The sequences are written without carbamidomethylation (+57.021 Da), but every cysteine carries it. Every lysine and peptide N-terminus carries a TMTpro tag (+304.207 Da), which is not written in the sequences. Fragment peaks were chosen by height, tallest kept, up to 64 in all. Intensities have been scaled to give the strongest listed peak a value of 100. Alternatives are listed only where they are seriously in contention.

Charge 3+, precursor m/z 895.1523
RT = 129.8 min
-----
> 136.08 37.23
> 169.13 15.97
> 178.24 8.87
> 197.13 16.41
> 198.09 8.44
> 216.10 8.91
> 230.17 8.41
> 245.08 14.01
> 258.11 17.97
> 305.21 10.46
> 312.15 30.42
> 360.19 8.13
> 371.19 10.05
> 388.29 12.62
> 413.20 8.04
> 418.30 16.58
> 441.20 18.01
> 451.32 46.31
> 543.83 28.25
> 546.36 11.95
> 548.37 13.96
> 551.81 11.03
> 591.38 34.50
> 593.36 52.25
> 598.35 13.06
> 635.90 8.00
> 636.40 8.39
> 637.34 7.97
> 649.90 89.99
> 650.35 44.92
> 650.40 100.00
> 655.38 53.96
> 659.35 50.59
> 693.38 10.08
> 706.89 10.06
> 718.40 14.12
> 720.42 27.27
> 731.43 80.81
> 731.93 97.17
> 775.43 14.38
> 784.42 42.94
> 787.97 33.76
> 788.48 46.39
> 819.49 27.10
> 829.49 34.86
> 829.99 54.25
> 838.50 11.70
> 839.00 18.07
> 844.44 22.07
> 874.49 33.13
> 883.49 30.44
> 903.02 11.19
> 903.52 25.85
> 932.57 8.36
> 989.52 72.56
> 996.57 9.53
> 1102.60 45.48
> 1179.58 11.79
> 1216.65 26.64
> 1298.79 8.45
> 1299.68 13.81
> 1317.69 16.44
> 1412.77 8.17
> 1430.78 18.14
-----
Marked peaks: 305.21 whole tag, 371.19 internal-LQE, 418.30 b1, 451.32 y1, 546.36 b2, 591.38 y3-CH4SO, 598.35 y2, 655.38 y3, 718.40 b4, 720.42 y4-CH4SO, 775.43 b5, 784.42 y4, 819.49 y5-CH4SO, 874.49 b6, 883.49 y5, 932.57 y6-CH4SO, 989.52 b7, 996.57 y6, 1102.60 b8, 1216.65 b9, 1299.68 b10-H2O, 1317.69 b10, 1412.77 b11-H2O, 1430.78 b11
Top candidate: IQGDGVDINTLQEIVEGM[+15.9949]K, confident
PTMs: oxidation on M18; Molecular formula: C103[13C]14H197N25[15N]4O39S; Precursor mass error: -1.7 ppm; Share of listed intensity explained: 35%; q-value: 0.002; From protein: Nicotinamide phosphoribosyltransferase (NAMPT, P43490); Residues: 351-369; Precursor neutral mass: 2682.435 Da; Residues whose order the peaks leave open: G3-D4, Q12-E13

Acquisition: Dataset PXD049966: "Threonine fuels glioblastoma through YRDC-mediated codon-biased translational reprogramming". Species of origin: Homo sapiens. Cell pellets lysed in NP-40 buffer with protease and phosphatase inhibitors; 50 µg protein trypsin-digested, TMTpro labelled, fractionated, and analysed on an Orbitrap Fusion Lumos with MS2 acquisition. Sample conditions: strain: GSC456; material: glioblastoma stem cells; health: glioblastoma; fraction: 04. The enzyme used for digestion was trypsin. The measurements used Orbitrap Fusion Lumos as the mass spectrometer and HCD for fragmentation.